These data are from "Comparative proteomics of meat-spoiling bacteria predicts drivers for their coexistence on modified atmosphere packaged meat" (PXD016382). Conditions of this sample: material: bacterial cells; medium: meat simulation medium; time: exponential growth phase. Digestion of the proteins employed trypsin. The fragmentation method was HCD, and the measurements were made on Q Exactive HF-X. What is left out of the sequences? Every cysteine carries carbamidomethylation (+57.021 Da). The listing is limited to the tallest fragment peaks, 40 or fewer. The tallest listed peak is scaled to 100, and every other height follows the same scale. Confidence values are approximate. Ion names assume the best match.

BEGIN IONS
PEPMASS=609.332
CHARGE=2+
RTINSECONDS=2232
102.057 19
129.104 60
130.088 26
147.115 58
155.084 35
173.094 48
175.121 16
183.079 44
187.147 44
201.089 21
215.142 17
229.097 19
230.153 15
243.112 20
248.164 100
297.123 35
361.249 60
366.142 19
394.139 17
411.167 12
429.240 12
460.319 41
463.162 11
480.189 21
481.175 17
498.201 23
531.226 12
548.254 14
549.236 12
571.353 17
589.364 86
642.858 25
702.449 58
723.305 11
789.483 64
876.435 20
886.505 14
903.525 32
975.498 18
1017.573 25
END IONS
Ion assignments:
248.164,y2
589.364,y5
789.483,y7
361.249,y3
129.104,y1-18
147.115,y1
702.449,y6
173.094,a2
187.147,internal IT-28
183.079,b2-18
460.319,y4
297.123,b3-18
903.525,y8
130.088,y1-17
1017.573,y9
498.201,b5-18
201.089,b2
102.057,a1
229.097,internal NN
215.142,internal IT
571.353,y5-18
230.153,y2-18
886.505,y8-17
429.240,internal SIEV
411.167,b4-18
Candidate sequences:
* EANNSIEVITK (confidence 99%)
Calculated monoisotopic mass: 1216.6299 Da
Backbone bonds with an ion: 9 of 10
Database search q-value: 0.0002
Stretches of unproven order: E1-A2